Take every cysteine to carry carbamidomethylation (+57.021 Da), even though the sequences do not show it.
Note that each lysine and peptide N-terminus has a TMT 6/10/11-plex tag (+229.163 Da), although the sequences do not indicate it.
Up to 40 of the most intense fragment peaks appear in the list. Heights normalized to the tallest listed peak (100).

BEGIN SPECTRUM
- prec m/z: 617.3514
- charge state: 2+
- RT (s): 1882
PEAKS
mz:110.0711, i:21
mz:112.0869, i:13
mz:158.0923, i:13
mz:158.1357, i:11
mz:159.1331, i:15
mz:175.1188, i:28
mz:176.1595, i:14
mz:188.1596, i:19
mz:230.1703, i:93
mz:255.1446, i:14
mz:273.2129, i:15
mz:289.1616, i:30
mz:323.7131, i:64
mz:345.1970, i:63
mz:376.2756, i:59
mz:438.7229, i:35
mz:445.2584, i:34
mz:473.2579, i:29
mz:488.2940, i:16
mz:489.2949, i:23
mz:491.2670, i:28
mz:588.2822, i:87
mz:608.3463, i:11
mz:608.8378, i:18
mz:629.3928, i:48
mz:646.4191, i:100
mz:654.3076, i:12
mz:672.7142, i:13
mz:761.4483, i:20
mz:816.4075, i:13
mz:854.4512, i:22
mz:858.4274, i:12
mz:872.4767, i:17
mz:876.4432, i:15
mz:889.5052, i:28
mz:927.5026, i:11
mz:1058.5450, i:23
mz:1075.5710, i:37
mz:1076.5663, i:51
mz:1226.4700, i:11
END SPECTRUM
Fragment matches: y1 (376.2756), y4 (646.4191), y4^2 (323.7131), y5 (761.4483), y6 (889.5052), y6^2 (445.2584), b1 (345.1970), b2 (473.2579), b3 (588.2822), b6 (858.4274), y4-NH3 (629.3928), y6-NH3 (872.4767), prec-H2O^2 (608.3463), prec-NH3^2 (608.8378), immonium R-NH3 (112.0869), tag ion (230.1703)
Leading candidate: DQDGGRK, 0.90
Modifications: only the fixed ones
Theoretical neutral mass: 1232.6879 Da
Precursor error: +0.3 ppm
Explained intensity: 59%
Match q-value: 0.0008
Protein match: Small ribosomal subunit protein eS19 (RPS19, P39019)
Protein positions: 116-122
Precursor neutral mass: 1232.688 Da

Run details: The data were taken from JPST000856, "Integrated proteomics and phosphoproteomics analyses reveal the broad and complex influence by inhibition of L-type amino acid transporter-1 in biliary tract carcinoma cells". The material is from Homo sapiens. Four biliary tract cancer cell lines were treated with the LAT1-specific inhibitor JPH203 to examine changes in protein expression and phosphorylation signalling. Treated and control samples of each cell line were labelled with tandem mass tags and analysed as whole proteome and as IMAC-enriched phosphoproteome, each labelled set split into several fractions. Experimental condition: strain: KKU-213; material: biliary tract cancer cells; extract: whole proteome. The protease here was trypsin. Acquired on Q Exactive.